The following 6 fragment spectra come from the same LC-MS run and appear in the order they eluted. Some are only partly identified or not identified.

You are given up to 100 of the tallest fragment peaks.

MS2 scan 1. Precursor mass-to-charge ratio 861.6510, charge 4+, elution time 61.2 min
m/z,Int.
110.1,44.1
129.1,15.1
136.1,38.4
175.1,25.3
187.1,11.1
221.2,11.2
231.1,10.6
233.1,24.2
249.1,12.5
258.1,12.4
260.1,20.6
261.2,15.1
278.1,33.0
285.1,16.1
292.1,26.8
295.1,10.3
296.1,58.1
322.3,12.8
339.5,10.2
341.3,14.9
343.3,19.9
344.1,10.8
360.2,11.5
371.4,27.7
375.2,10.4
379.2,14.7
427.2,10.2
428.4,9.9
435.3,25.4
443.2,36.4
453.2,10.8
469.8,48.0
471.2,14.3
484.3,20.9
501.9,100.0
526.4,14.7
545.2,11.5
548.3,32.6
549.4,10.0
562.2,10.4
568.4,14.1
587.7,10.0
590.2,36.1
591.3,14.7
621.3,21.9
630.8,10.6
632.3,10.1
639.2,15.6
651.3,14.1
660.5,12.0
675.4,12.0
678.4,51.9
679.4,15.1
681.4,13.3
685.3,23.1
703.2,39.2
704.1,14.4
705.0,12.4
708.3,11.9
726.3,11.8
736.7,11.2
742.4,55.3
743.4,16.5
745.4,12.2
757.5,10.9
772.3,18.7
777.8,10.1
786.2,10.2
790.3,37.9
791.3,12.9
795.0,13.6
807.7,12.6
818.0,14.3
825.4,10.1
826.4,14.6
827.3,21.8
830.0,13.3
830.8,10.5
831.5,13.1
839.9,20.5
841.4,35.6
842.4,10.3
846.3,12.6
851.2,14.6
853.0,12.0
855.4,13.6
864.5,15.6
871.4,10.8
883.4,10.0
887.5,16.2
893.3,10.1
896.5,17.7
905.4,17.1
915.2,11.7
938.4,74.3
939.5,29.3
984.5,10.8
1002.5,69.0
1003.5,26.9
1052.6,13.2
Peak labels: -
Possible peptides: unknown
Neutral mass: 3442.575 Da

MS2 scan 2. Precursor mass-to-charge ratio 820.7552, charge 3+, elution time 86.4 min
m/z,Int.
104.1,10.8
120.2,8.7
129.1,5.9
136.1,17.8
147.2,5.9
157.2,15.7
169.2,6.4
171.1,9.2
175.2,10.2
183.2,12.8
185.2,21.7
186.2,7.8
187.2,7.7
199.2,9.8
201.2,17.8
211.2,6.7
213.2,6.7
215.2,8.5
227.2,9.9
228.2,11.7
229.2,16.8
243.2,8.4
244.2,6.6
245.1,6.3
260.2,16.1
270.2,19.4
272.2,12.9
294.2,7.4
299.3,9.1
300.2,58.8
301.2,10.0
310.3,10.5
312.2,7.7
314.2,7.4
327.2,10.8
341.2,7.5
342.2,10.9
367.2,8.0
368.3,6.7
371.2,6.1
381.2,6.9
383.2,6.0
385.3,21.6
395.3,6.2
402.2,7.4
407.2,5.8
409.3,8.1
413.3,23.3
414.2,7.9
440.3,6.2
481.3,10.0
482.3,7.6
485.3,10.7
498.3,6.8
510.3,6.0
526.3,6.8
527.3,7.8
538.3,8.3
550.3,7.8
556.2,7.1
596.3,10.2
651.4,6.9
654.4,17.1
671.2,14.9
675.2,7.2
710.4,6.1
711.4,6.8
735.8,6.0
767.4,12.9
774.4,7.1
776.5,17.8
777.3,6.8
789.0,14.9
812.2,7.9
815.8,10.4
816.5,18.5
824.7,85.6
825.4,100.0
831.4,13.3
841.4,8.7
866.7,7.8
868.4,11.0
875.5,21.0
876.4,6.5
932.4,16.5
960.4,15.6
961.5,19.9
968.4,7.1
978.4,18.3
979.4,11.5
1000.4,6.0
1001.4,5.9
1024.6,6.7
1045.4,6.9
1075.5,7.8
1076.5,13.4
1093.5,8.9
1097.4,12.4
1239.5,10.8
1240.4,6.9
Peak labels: 175.2 [y_1 +R], 272.2 [y_2 +P], 371.2 [y_3 +V], 485.3 [y_4 +N], 243.2 [y_4++], 841.4 [y_7 +NLE], 978.4 [y_8 +H], 1093.5 [y_9 +N[+0.9840]], 776.5 [y_13++], 824.7 [y_14++ +P], 875.5 [y_15++ +T], 1024.6 [y_18++ +LNA], 185.2 [b_2 +AL], 300.2 [b_3 +D], 413.3 [b_4 +I], 526.3 [b_5 +L], 711.4 [b_7 +NA], 1045.4 [b_19++], 596.3 [y_5-H2O], 710.4 [y_6-NH3], 960.4 [y_8-H2O], 961.5 [y_8-NH3], 1075.5 [y_9-H2O], 1076.5 [y_9-NH3], 395.3 [b_4-H2O], 385.3 [a_4], 157.2 [a_2 or y_1-H2O], 120.2 [imm F], 414.2 [b_4 iso1], 979.4 [y_8 iso1]
Possible peptides: {"ALDILNATPPDVFN[+0.9840]HNLENVPR": "95%"}
Calculated mass: 2459.2445 Da | Neutral mass: 2459.244 Da

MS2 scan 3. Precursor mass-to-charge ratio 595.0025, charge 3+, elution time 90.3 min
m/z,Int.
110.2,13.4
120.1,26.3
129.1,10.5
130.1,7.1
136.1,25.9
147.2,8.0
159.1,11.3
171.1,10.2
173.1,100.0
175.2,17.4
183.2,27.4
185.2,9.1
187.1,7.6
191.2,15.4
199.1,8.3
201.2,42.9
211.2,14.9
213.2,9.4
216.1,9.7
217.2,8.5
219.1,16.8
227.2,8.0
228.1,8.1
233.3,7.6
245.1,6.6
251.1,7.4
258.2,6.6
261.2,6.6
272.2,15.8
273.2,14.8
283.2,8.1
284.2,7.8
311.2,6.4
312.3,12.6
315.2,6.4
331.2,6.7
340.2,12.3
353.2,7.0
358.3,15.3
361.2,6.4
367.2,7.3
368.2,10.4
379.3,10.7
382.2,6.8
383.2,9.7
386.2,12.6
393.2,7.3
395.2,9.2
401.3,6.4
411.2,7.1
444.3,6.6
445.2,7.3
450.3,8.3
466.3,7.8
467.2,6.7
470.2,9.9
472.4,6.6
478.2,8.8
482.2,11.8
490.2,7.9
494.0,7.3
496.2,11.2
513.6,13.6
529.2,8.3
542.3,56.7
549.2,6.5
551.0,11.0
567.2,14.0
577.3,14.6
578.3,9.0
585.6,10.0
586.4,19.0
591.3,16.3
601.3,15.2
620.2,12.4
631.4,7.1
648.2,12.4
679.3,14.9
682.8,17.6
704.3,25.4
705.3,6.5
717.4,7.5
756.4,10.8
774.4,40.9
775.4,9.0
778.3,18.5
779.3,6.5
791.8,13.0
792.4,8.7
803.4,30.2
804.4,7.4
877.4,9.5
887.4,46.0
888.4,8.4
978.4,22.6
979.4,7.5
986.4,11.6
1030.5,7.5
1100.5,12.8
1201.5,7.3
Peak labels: 175.2 [y_1 +R], 586.4 [y_4 +K[+57.0215]LL], 717.4 [y_5 +M], 774.4 [y_6 +G], 887.4 [y_7 +L], 444.3 [y_7++], 494.0 [y_8++ +V], 1100.5 [y_9 +N], 551.0 [y_9++], 601.3 [y_10++ +T], 792.4 [y_13++ +AFY], 201.2 [b_2 +SI], 272.2 [b_3 +A], 383.2 [y_3-H2O], 183.2 [b_2-H2O], 173.1 [a_2], 682.8 [y_11++ or b_12-H2O++], 756.4 [y_12++ or y_6-H2O], 120.1 [imm F], 136.1 [imm Y], 775.4 [y_6 iso1], 888.4 [y_7 iso1]
Possible peptides: {"SIAFYTNVLGMK[+57.0215]LLR": "75%", "other": "25%"}
Neutral mass: 1781.986 Da

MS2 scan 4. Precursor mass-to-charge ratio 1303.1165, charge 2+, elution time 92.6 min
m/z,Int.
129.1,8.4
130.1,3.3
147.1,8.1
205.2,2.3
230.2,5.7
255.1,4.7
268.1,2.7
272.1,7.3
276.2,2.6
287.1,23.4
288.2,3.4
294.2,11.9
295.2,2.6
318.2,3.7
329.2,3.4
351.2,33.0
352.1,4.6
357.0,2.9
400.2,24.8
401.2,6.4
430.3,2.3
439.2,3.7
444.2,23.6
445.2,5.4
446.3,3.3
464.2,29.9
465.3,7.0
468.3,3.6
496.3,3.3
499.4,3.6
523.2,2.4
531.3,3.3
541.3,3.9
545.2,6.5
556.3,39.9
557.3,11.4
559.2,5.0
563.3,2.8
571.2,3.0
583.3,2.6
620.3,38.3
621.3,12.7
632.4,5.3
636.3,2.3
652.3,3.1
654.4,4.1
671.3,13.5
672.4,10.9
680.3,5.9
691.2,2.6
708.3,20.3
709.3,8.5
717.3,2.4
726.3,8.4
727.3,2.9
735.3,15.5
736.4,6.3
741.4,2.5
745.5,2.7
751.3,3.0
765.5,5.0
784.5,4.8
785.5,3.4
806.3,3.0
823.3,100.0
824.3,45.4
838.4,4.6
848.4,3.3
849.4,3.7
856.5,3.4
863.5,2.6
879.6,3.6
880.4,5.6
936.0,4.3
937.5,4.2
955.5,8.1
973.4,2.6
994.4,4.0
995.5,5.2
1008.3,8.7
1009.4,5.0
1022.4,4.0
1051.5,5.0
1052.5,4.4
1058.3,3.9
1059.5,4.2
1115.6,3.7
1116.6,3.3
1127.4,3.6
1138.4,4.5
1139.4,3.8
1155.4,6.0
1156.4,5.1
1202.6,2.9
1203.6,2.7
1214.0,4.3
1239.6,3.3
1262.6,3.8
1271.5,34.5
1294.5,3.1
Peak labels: 147.1 [y_1 +K], 294.2 [y_2 +M[+15.9949]], 351.2 [y_3 +G], 464.2 [y_4 +L], 563.3 [y_5 +V], 620.3 [y_6 +G], 735.3 [y_7 +D], 848.4 [y_8 +I], 1115.6 [y_11 +GPL], 1202.6 [y_12 +S], 726.3 [y_14++ +FT], 272.1 [b_2 +DR], 329.2 [b_3 +G], 444.2 [b_4 +D], 545.2 [b_5 +T], 708.3 [b_6 +Y], 823.3 [b_7 +N[+0.9840]], 880.4 [b_8 +G], 1008.3 [b_9 +Q], 1155.4 [b_10 +F], 129.1 [y_1-H2O], 276.2 [y_2-H2O], 717.3 [y_7-H2O], 255.1 [b_2-NH3], 691.2 [b_6-NH3], 806.3 [b_7-NH3], 1138.4 [b_10-NH3], 680.3 [a_6], 1127.4 [a_10], 352.1 [y_3 iso1], 445.2 [b_4 iso1], 465.3 [y_4 iso1], 621.3 [y_6 iso1], 709.3 [b_6 iso1], 736.4 [y_7 iso1], 824.3 [b_7 iso1], 1009.4 [b_9 iso1], 1116.6 [y_11 iso1], 1139.4 [b_10-NH3 iso1], 1156.4 [b_10 iso1], 1203.6 [y_12 iso1]
Possible peptides: {"DRGDTYN[+0.9840]GQFFTSGPLIDGVLGM[+15.9949]K": "98%"}
Calculated mass: 2604.2166 Da | Neutral mass: 2604.218 Da

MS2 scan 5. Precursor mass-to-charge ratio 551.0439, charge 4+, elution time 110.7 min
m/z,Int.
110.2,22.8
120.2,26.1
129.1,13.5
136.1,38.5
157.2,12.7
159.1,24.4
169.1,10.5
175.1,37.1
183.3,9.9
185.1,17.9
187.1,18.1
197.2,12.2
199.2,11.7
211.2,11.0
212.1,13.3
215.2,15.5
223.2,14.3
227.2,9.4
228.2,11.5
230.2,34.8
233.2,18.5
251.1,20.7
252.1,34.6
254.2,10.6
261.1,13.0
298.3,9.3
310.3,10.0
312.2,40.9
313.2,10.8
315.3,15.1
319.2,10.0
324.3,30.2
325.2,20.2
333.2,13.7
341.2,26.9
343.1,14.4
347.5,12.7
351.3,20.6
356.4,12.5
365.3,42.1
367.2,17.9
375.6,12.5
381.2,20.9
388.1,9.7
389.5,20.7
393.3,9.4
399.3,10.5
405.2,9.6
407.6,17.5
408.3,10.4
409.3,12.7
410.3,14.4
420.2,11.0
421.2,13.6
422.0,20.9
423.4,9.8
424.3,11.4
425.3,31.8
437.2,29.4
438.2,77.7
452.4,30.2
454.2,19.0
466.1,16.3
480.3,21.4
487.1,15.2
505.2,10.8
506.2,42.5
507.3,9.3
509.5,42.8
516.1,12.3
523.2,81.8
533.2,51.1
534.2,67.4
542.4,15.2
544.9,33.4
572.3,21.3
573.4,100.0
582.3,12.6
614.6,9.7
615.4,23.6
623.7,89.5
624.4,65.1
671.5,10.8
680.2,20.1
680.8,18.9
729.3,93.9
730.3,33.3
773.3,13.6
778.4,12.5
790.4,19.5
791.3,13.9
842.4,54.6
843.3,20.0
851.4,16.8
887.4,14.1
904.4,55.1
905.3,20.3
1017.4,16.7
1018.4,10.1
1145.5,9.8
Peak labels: 175.1 [y_1 +R], 312.2 [y_2 +H], 425.3 [y_3 +L], 572.3 [y_4 +F], 790.4 [y_5 +W[+31.9898]], 904.4 [y_6 +N], 1017.4 [y_7 +L], 509.5 [y_7++], 544.9 [y_8++ +A], 1145.5 [y_9 +G], 573.4 [y_9++], 623.7 [y_10++ +T], 261.1 [b_2 +M[+15.9949]L], 729.3 [b_6], 365.3 [b_6++], 842.4 [b_7 +L], 422.0 [b_7++], 887.4 [y_6-NH3], 582.3 [b_5-H2O], 233.2 [a_2], 110.2 [imm H], 120.2 [imm F], 730.3 [b_6 iso1], 843.3 [b_7 iso1], 905.3 [y_6 iso1], 1018.4 [y_7 iso1]
Possible peptides: {"M[+15.9949]LKPNELITGALNW[+31.9898]FLHR": "90%"}
Calculated mass: 2200.1463 Da | Taxon: Salmonella phage | Neutral mass: 2200.146 Da

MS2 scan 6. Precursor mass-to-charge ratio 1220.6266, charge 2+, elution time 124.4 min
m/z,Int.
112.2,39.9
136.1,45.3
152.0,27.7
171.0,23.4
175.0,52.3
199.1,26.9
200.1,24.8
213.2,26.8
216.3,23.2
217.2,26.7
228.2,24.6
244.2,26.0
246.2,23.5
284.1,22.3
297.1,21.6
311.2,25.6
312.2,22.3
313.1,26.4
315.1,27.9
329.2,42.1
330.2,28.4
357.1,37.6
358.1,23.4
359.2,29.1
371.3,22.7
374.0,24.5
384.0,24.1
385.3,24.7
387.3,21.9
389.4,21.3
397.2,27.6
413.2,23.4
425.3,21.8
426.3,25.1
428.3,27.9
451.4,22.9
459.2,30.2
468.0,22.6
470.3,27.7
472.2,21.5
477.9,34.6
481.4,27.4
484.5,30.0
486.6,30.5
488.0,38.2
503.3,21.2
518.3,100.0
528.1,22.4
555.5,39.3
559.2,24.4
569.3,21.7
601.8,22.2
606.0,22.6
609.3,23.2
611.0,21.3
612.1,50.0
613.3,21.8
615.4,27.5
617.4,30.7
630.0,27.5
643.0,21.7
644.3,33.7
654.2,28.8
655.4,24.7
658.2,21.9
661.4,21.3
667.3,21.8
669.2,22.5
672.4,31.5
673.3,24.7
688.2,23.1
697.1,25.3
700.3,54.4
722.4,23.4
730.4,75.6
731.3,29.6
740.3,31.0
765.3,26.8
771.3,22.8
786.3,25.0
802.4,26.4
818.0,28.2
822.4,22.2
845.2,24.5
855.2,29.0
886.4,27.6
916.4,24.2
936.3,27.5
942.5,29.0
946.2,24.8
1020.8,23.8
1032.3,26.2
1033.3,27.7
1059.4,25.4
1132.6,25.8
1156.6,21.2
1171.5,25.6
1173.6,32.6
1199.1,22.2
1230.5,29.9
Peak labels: 175.0 [y_1 +R], 246.2 [y_2 +A], 359.2 [y_3 +L], 658.2 [y_6 +EVA], 786.3 [y_7 +Q], 284.1 [b_3 +N[+0.9840]AP], 528.1 [b_5 +M[+15.9949]P], 615.4 [b_6 +S], 771.3 [b_7 +R], 886.4 [b_8 +D], 228.2 [y_2-H2O], 413.2 [b_4-H2O or y_4-NH3]
Possible peptides: {"N[+0.9840]APM[+15.9949]PSRDALERIWQEVALAR": "50%", "other": "50%"}
Neutral mass: 2439.239 Da

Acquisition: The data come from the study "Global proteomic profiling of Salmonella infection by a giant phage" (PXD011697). The material is from Salmonella phage SPN3US. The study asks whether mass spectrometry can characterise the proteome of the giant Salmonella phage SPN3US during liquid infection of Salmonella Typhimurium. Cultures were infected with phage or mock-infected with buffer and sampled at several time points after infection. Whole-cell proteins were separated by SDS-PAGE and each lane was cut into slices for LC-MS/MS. The sample: material: cells; medium: M9CA medium with glucose. Cleavage enzyme: trypsin. Data acquired on Orbitrap Fusion Lumos. Fragment masses are of low resolution, good to about 0.5 m/z.